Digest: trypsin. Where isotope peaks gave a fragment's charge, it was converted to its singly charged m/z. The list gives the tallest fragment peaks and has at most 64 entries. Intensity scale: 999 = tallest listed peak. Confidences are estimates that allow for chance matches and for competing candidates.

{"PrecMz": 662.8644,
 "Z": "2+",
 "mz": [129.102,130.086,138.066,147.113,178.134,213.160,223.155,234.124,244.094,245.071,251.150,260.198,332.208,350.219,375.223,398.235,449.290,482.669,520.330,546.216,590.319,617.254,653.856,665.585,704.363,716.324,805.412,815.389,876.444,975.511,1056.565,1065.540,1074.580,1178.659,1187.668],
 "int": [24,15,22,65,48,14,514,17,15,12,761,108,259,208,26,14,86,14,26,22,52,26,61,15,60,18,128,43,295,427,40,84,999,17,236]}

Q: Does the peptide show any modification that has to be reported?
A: None.

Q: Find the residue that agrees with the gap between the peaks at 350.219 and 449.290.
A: With a residue mass of 99.068, valine (V) matches the gap of 99.071.

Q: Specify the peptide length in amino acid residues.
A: Its length is 12 residues.

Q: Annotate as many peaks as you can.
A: {"147.113": "y1 +K", "260.198": "y2 +L", "375.223": "y3 +D", "590.319": "y5 +SQ", "704.363": "y6 +N", "805.412": "y7 +T", "876.444": "y8 +A", "975.511": "y9 +V", "1074.580": "y10 +V", "1187.668": "y11 +L", "251.150": "b2 +HL", "350.219": "b3 +V", "449.290": "b4 +V", "520.330": "b5 +A", "1065.540": "b10", "129.102": "y1-H2O", "130.086": "y1-NH3", "1056.565": "y10-H2O", "332.208": "b3-H2O", "223.155": "a2", "653.856": "p-H2O^2+", "213.160": "int. LV", "244.094": "int. QD"}

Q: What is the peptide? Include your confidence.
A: HLVVATNSQDLK
Conf.: 0.99

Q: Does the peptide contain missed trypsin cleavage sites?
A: There are none.

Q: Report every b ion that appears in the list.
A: b2, b3, b4, b5 and b10.